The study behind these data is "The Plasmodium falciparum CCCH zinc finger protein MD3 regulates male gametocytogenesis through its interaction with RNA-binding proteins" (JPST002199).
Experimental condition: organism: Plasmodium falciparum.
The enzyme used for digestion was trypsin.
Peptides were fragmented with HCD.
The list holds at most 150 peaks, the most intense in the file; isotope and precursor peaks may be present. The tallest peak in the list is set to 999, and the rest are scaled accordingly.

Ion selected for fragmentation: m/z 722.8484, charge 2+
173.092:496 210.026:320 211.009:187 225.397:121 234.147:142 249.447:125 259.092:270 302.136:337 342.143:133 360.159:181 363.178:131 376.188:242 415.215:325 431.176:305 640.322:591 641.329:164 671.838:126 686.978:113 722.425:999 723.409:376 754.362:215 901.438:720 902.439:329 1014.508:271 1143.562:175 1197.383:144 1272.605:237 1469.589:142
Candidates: {"TAEEIFNPQHMK": "confident"}
Elemental formula: C63H97N17O20S | Monoisotopic mass: 1443.6816 Da | Precursor error: +0.4 ppm | Explained intensity: 58% | Backbone bonds with an ion: 7 of 11 | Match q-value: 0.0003 | Order not shown by the fragments: T1-A2, P8-Q9, H10-K12
Assigned peaks: b2+ at 173.092; EE internal at 259.092; b3+ at 302.136; PQH internal at 363.178; y3+ at 415.215; b4+ at 431.176; y5+ at 640.322; y5+ isotope at 641.329; y6+ at 754.362; y7+ at 901.438; y7+ isotope at 902.439; y8+ at 1014.508; y9+ at 1143.562; y10+ at 1272.605